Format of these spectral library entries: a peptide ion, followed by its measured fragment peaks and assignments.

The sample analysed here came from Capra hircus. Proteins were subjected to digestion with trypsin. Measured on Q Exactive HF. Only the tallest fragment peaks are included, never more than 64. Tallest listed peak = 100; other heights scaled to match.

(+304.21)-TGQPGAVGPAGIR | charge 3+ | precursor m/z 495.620
```
101.071:17 = imm. Q
102.055:10
110.071:19
112.087:11 = imm. R-NH3
127.087:15
129.066:8
130.065:13
136.076:10
139.087:9
141.093:18
143.103:10
145.100:17
147.109:19
149.116:9
153.108:29
155.082:35
158.092:24 = y(1)-NH3
159.104:14
175.119:100 = y(1)
187.107:8
199.178:10
201.183:37
203.184:20
205.192:11
219.192:23
221.194:13
223.203:8
226.119:29 = PGA internal
229.129:31
239.083:26
305.209:19 = whole tag
328.198:14 = y(3)-NH3
345.156:8
345.224:11 = y(3)
372.234:8
375.244:17
376.248:18
388.246:13
406.257:15 = b(1)
415.230:10
432.257:51
451.313:22
463.278:16 = b(2)
480.305:19
513.313:26 = y(5)
553.311:10 = y(6)-NH3
559.310:18
563.343:15 = a(3)
570.335:46 = y(6)
591.334:61 = b(3)
616.317:36
618.336:19
669.400:19 = y(7)
687.357:37
689.374:73
740.437:9 = y(8)
773.387:10
797.462:24 = y(9)
829.457:9
831.449:8
845.464:13
847.470:33
850.474:17
894.515:16 = y(10)
```
Match confidence: 0.99

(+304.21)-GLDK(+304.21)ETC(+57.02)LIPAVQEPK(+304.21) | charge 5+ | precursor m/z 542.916
```
101.071:22 = imm. Q
102.055:38 = imm. E
110.071:48
130.065:12
133.043:17 = imm. C(cam)
136.076:67
139.087:21
141.092:26
141.104:20
145.100:37
147.109:53
149.117:13
153.108:49
157.097:12
159.090:13
159.105:19
163.097:15
163.112:20
169.098:39
171.094:12
175.119:30
181.620:16
197.129:20
201.123:13
201.182:53
203.184:39
205.190:28
214.091:12
214.698:10
219.193:60
221.195:30
223.202:21
227.102:15
227.417:19
274.687:20 = y(2) 2+
305.209:50 = whole tag
362.229:13 = b(1)
388.745:12
396.222:12
418.294:13
433.272:15
440.277:14
441.280:14
451.316:100 = y(1)
453.284:14
461.304:12
477.253:12
491.271:13
508.334:21
511.823:18 = b(4) 2+
538.344:17
548.367:40 = y(2)
562.354:23
576.341:21 = b(5) 2+
580.356:14
590.341:15 = b(3)
615.345:11
617.861:17 = b(6)-H2O 2+
626.873:16 = b(6) 2+
661.382:20
706.880:14 = b(7) 2+
776.459:12
787.391:15
2693.563:15
```
Match confidence: 0.99

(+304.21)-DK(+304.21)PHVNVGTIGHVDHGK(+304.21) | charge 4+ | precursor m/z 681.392
```
106.830:5
110.071:100 = imm. H
123.263:6
136.076:6
139.087:11
141.092:12
145.100:11
147.109:14
159.104:9
163.111:8
165.119:8
167.092:6 = GH-CO internal
171.276:7
171.296:8
175.120:8
195.088:11 = GH internal
201.183:39
203.184:21
205.191:18
219.192:25
221.196:12
223.203:6
225.101:6
227.417:13
235.120:11 = PH internal
253.094:5 = DH internal
269.484:4
288.499:5
305.208:12
323.207:10 = y(3) 2+
371.711:7 = y(4)-H2O 2+
420.237:38 = b(1)
426.769:8 = b(2) 2+
430.248:8 = y(5) 2+
451.316:12 = y(1)
498.784:7 = y(6) 2+
508.336:33 = y(2)
521.964:6
529.826:11
543.825:27 = b(4) 2+
579.357:12
593.361:8 = b(5) 2+
615.351:6
634.362:6 = y(9) 2+
645.396:25 = y(3)
646.375:6
650.385:18 = b(6) 2+
662.864:6 = y(10) 2+
685.915:7
699.928:8 = b(7) 2+
728.428:8 = b(8) 2+
760.418:19 = y(4)
769.949:20 = b(9)-H2O 2+
770.439:8 = b(9)-NH3 2+
835.482:10 = b(10) 2+
852.529:9 = b(2)
864.003:20 = b(11) 2+
864.490:7
1100.581:8
2150.518:7
2586.726:7
```
Match confidence: 0.99